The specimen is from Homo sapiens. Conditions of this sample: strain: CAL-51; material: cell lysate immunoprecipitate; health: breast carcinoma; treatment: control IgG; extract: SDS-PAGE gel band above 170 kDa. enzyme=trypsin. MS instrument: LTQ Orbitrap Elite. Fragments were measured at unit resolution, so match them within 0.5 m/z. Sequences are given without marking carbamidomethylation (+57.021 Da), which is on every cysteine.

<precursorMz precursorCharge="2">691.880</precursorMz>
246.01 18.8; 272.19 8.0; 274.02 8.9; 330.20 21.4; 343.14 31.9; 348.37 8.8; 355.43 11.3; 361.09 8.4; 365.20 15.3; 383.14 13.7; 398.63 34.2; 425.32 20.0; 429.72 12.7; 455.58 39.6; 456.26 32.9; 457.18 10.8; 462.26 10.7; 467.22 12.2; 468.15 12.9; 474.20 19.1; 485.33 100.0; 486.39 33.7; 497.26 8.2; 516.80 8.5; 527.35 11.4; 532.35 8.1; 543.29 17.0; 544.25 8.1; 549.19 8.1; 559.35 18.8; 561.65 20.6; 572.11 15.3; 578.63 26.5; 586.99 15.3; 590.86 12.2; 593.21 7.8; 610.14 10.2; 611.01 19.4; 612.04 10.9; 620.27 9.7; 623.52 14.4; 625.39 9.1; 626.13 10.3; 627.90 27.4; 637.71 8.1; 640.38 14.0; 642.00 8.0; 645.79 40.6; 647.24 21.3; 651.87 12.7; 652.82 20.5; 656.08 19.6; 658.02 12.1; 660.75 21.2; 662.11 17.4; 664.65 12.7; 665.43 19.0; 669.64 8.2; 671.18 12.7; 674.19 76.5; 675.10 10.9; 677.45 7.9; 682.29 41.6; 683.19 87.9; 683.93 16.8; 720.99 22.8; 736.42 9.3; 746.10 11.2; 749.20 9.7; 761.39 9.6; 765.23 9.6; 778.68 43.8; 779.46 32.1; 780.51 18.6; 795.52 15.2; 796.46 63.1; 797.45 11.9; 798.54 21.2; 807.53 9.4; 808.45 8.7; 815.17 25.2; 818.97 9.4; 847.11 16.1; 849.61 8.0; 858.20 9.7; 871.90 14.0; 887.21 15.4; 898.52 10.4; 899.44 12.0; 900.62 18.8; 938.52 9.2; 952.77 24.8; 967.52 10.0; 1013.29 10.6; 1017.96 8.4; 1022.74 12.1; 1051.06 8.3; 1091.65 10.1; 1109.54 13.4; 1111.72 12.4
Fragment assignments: [(485.33, "y4"), (683.19, "parent-H2O++"), (796.46, "y7"), (455.58, "y8++"), (398.63, "y7++"), (486.39, "y4 isotope"), (456.26, "b4-H2O"), (343.14, "b3-H2O"), (474.20, "b4"), (246.01, "a2"), (559.35, "a5"), (1109.54, "y10"), (1111.72, "b10"), (1022.74, "y9"), (797.45, "y7 isotope"), (457.18, "b4-H2O isotope"), (898.52, "b8"), (274.02, "b2"), (361.09, "b3"), (272.19, "y2")]
Call: CISLIPVN(deam)GRPR, firm
Elemental formula: C59H103N19O17S | Theoretical neutral mass: 1381.7500 Da | Bond coverage: 6 of 11 | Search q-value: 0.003 | Neutral mass: 1381.745 Da | Order not shown by the fragments: C1-I2, P6-N8, G9-R10, P11-R12